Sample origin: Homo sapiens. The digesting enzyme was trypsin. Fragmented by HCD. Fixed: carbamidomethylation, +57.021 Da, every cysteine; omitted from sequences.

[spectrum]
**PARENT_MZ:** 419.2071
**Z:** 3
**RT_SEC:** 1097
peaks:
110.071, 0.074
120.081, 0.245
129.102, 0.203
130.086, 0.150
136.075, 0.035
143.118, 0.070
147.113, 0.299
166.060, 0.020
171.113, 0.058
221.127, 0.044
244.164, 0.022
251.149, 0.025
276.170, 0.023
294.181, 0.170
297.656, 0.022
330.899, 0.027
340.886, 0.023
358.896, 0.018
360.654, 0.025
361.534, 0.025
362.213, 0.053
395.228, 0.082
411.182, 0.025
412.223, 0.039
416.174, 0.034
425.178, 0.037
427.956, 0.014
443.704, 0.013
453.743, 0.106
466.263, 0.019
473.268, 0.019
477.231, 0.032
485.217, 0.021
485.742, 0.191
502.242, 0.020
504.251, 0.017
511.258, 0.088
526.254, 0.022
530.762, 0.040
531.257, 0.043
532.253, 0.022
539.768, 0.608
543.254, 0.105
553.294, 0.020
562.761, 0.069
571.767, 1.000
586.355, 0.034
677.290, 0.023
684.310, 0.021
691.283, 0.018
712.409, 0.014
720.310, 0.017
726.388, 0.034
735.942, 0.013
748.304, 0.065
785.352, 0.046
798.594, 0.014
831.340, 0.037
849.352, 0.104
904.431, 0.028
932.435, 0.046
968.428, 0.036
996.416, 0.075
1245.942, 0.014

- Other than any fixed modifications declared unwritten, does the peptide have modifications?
  Yes, the following: oxidation on M4.

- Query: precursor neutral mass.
  Subtract 1.00728 from the m/z and multiply the result by 3: 1254.599 Da.

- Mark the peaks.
  F immonium at 120.081, y1-H2O at 129.102, y1-NH3 at 130.086, a2 at 143.118, y1 at 147.113, b2 at 171.113, y2-H2O at 276.170, y2 at 294.181, y3 at 395.228, y7^2 at 412.223, y8-CH4SO^2 at 453.743, y4 at 466.263, y8-NH3^2 at 477.231, y8^2 at 485.742, y9-CH4SO^2 at 511.258, y10-CH4SO^2 at 539.768, y9^2 at 543.254, y5 at 553.294, y10-H2O^2 at 562.761, y10^2 at 571.767

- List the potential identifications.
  {"LGDM[Oxidation]RNSATFK": "99%"}

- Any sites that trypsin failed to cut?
  Yes, 1; the enzyme did not cut after R5.

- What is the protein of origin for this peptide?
  Tumor protein D54 (TPD52L2, O43399), residues 155 to 165.

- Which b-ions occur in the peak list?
  b2.